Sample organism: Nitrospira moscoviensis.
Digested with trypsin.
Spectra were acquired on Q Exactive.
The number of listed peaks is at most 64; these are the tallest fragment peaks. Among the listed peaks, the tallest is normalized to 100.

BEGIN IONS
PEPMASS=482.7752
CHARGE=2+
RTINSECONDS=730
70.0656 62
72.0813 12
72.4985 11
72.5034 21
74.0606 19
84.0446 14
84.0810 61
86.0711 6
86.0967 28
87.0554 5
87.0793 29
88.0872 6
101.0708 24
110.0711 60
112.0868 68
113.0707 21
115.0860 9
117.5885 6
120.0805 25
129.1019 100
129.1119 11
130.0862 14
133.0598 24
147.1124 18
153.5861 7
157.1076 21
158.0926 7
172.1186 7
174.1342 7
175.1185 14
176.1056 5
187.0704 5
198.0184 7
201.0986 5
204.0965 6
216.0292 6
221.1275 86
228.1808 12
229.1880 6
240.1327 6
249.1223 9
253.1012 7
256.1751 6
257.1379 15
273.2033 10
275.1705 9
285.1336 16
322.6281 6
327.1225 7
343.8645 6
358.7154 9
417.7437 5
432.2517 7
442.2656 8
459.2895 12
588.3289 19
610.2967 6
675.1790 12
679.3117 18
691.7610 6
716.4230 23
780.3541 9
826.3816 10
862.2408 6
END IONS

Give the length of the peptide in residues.
8 residues long.

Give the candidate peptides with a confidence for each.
{"TFKEALQK": "high"}

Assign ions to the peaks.
74.0606 -> a1, 84.0446 -> imm E-H2O, 84.0810 -> imm K-NH3, 86.0967 -> imm L/I, 101.0708 -> imm Q, 120.0805 -> imm F, 129.1019 -> y1-H2O, 130.0862 -> y1-NH3, 147.1124 -> y1, 221.1275 -> a2, 249.1223 -> b2, 275.1705 -> y2, 358.7154 -> y6++, 432.2517 -> y7++, 442.2656 -> y4-NH3, 459.2895 -> y4, 588.3289 -> y5, 716.4230 -> y6